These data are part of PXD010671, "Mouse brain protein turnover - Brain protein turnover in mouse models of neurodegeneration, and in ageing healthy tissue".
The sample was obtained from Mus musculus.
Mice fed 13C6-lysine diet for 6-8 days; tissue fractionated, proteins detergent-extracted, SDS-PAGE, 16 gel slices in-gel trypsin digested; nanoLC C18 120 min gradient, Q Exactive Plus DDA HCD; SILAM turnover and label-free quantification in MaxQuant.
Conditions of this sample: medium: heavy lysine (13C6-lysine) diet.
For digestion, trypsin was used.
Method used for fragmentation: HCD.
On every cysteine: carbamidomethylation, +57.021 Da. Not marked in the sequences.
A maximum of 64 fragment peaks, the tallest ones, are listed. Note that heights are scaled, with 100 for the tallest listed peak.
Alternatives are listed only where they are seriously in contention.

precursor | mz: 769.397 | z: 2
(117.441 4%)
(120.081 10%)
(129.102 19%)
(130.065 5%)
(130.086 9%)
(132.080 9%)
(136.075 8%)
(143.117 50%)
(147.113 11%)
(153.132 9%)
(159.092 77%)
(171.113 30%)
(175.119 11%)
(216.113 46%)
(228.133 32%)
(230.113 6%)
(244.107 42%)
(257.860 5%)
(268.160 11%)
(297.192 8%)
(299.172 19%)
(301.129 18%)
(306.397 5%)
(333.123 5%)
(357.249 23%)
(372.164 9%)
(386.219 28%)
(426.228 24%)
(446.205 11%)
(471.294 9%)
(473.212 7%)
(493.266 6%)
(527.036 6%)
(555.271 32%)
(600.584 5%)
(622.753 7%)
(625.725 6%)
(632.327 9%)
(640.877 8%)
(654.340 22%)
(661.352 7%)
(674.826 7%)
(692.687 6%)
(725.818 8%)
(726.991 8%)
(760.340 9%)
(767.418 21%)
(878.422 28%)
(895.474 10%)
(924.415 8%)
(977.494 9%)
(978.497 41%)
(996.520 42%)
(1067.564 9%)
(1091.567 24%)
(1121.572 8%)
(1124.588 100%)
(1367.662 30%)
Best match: AVGWGATQLVESADK(+6) (very strong, 99%)
Modifications: a heavy SILAC label on K15 | Formula: C61[13C]6H106N18O23 | Calculated monoisotopic mass: 1536.7880 Da | Backbone bonds with an ion: 12 of 14 | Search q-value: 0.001 | Protein: Huntingtin-interacting protein 1-related protein (Hip1r, Q9JKY5) | Position in protein: 878-892 | Organism: Mus musculus | Precursor neutral mass: 1536.779 Da | Order taken from the database: A1-V2, S12-A13
Identified fragments: y1 153.13, y2 268.16, y4 426.23, y5 555.27, y6 654.34, y7 767.42, y8 895.47, y9 996.52, y10 1067.56, y11 1124.59, b2 171.11, b3 228.13, b14-H2O 1367.66, a2 143.12, int(GW-CO) 216.11, int(TQ) 230.11, int(GW) 244.11, int(GWG) 301.13, int(GWGA) 372.16, imm W 159.09